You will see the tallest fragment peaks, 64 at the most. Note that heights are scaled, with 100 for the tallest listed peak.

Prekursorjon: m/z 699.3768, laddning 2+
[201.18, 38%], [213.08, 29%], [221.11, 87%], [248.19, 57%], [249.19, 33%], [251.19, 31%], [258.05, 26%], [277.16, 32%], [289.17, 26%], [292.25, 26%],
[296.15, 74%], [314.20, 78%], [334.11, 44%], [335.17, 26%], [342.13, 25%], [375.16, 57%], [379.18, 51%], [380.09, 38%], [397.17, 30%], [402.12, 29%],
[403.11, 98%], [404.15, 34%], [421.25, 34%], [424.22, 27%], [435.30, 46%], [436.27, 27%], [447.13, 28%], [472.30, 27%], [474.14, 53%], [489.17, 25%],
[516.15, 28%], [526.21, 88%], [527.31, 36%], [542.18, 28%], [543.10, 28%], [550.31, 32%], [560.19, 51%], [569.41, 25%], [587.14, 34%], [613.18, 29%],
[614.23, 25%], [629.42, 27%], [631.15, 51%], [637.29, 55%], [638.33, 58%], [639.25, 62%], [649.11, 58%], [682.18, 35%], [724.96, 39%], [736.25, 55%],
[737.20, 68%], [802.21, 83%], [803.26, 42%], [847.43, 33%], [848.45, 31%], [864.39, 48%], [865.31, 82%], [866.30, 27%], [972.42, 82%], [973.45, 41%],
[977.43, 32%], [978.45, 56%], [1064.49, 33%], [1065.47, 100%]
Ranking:
  YGLSLQVSDLFR | high
PTMs: none
Elemental formula: C64H100N16O19
Calculated monoisotopic mass: 1396.7351 Da
Bonds covered: 8 of 11
From protein: Plipastatin synthase subunit C (ppsC, P39847)
Residues: 2051-2062
Order taken from the database: Y1-G2, L10-R12
Ion assignments:
- 221.11: b2
- 334.11: b3
- 403.11: b4-H2O
- 404.15: b4-H2O 13C
- 421.25: b4
- 435.30: y3
- 489.17: y8++
- 516.15: b5-H2O
- 550.31: y4
- 637.29: y5
- 736.25: y6
- 864.39: y7
- 977.43: y8
- 1064.49: y9

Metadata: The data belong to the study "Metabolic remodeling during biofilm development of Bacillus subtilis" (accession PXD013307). The sample was taken from Bacillus subtilis subsp. subtilis NCIB 3610 = ATCC 6051 = DSM 10. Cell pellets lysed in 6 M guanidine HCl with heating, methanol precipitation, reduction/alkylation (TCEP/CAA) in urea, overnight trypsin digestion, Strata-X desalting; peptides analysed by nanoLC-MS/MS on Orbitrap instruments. The sample: strain: NCIB 3610; material: pellicle biofilm cells; time: 32 h. Proteins were proteolysed with trypsin. The spectra were recorded with HCD fragmentation. Fragment m/z values are accurate only to about 0.5.